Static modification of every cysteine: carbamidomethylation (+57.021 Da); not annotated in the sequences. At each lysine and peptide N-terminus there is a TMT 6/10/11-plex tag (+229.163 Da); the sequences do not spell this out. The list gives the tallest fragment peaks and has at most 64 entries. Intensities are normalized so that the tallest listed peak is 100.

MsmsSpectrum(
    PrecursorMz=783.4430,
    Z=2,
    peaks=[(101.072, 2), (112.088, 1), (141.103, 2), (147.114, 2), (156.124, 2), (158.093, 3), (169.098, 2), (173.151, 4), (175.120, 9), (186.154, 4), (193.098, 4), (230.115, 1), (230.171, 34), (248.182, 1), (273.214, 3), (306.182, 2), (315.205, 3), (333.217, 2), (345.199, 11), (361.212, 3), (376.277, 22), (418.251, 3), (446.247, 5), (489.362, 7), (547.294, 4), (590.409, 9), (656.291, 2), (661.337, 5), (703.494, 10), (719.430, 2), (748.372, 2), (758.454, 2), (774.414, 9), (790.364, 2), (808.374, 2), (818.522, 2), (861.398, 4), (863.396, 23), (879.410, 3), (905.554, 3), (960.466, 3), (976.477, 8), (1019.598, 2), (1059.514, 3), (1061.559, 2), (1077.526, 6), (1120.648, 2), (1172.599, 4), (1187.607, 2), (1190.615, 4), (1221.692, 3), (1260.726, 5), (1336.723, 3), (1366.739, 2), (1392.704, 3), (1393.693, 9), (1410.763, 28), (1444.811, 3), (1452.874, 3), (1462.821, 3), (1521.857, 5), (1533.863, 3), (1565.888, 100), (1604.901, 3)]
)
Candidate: DTTNSDITIK
Confidence: 50%
Alternatives: DTTNSDLTIK, 50%
These differ only by I and L, which have the same mass.
Peak labels, assuming the first: 230.171: tag ion; 345.199: b1+; 376.277: y1+; 418.251: a2+; 446.247: b2+; 489.362: y2+; 547.294: b3+; 590.409: y3+; 661.337: b4+; 703.494: y4+; 748.372: b5+; 818.522: y5+; 863.396: b6+; 905.554: y6+; 976.477: b7+; 1019.598: y7+; 1059.514: b8-H2O+; 1077.526: b8+; 1120.648: y8+; 1172.599: b9-H2O+; 1190.615: b9+; 1221.692: y9+; 1565.888: precursor+

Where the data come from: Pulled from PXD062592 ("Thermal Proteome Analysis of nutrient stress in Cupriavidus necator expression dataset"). Organism: Cupriavidus necator H16. Sample conditions: strain: H16; material: cells. Digestion was done with trypsin. The experiment used Q Exactive as its mass spectrometer. Fragment m/z values are singly charged equivalents where a charge could be assigned, and as recorded otherwise.